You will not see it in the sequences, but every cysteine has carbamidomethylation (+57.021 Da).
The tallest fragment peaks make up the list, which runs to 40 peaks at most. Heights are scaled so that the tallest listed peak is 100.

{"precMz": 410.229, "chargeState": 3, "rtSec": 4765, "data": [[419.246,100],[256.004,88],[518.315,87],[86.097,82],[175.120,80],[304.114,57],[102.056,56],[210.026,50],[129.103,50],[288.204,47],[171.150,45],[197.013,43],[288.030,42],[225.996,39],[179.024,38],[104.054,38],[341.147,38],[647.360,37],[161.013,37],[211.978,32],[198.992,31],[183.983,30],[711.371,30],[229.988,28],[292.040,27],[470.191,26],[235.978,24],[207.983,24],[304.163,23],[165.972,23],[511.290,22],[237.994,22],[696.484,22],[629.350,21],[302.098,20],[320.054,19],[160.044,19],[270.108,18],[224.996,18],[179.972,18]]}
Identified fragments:
86.097,immonium L/I
102.056,immonium E
104.054,immonium M
175.120,y1
270.108,int PDG
288.204,y2
341.147,int PDGA
419.246,y3
470.191,int PDGAE
511.290,b5
518.315,y4
629.350,y5-H2O
647.360,y5
711.371,b7
Top hit: KLPDGAEVMLR - 99%
Formula: C53H93N15O16S; Monoisotopic mass: 1227.6645 Da; Share of listed intensity explained: 44%; Bond coverage: 6 of 10; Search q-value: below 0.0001; Observed mass: 1227.665 Da; Order not fixed by the main ion series: K1-G5

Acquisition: Protease: trypsin. The spectra were recorded on Q Exactive.